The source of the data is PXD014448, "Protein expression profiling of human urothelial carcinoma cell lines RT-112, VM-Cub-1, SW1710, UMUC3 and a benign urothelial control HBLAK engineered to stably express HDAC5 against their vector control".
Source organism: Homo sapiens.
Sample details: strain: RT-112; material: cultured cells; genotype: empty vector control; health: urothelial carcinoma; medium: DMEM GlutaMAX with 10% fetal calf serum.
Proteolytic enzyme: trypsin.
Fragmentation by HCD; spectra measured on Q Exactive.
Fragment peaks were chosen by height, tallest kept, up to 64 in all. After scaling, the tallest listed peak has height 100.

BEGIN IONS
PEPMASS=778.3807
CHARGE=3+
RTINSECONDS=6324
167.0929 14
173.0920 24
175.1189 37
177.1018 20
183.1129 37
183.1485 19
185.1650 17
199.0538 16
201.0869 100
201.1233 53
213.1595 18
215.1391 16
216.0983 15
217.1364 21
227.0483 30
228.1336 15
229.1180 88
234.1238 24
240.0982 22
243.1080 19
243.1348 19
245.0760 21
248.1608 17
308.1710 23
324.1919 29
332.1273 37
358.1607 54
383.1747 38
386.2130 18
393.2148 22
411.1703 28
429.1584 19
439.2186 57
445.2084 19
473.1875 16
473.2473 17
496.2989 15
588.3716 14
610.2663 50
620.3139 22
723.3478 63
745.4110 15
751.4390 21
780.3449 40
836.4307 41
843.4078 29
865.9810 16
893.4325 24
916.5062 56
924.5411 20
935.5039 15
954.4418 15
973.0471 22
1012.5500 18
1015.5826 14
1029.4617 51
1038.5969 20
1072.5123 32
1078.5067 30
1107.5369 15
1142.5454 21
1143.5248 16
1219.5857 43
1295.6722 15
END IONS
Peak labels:
y1	175.12
y3	386.21
y4	473.25
y5	620.31
y6	780.34
y7	893.43
y9	1078.51
b2	308.17
b9	1029.46
b10	1142.55
a1	167.09
Top hit: [Carbamidomethyl]-HLYTLDGGDIINALC[Carbamidomethyl]FSPNR, probability 50% / H[Carbamidomethyl]LYTLDGGDIINALC[Carbamidomethyl]FSPNR, probability 25% / none of these, probability 25%